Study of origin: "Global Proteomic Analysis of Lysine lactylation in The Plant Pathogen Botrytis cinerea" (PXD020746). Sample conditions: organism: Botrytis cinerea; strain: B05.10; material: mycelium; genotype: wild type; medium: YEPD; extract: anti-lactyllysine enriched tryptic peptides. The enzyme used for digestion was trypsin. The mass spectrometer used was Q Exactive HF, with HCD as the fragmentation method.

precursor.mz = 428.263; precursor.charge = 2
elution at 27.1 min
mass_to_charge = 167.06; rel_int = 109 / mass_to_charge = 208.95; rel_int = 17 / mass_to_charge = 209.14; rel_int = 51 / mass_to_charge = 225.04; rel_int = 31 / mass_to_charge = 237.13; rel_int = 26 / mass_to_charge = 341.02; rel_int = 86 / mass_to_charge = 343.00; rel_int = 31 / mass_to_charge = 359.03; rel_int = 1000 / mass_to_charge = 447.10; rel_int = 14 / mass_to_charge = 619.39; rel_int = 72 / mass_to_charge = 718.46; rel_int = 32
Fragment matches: 619.39 [y5], 718.46 [y6], 237.13 [b2], 209.14 [a2]
Interpretation: HVALFIR (0.90)
Monoisotopic mass: 854.5127 Da | Backbone bonds with an ion: 2 of 6 | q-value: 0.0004 | Precursor neutral mass: 854.511 Da